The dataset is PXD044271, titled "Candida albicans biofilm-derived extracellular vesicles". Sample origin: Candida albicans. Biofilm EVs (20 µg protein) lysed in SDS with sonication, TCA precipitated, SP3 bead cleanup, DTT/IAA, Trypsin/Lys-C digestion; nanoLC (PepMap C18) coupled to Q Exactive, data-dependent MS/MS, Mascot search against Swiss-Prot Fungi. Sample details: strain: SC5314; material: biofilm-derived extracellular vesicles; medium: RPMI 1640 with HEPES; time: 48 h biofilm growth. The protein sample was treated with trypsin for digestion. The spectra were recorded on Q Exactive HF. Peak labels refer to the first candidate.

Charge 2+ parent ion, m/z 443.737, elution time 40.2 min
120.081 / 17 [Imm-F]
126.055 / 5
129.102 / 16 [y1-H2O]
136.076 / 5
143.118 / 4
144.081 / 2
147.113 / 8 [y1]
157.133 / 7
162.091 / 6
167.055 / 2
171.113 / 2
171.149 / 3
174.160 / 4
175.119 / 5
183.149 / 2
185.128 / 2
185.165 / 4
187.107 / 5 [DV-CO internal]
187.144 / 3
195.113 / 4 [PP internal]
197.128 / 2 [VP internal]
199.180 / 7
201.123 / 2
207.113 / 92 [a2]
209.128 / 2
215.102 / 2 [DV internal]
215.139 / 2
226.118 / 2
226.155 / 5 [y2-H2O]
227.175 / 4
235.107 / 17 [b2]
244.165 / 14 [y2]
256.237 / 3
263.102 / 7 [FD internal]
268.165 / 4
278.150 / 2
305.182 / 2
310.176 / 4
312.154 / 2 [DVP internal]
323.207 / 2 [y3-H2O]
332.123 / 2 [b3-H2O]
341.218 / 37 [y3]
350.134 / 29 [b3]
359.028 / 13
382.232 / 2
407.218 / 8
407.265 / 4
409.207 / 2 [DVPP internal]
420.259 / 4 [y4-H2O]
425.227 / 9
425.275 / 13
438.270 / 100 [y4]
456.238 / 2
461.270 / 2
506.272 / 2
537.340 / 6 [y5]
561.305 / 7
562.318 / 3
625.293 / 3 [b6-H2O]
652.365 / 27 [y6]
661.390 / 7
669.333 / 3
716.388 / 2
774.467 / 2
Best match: SFDVPPPK, 99%
Elemental formula: C42H63N9O12; Monoisotopic mass: 885.4596 Da; Share of listed intensity explained: 71%; Bond coverage: 6 of 7; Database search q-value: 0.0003; Protein: Phosphoglycerate mutase (GPM1, P82612); Protein positions: 116-123; Measured neutral mass: 885.459 Da; Order taken from the database: S1-F2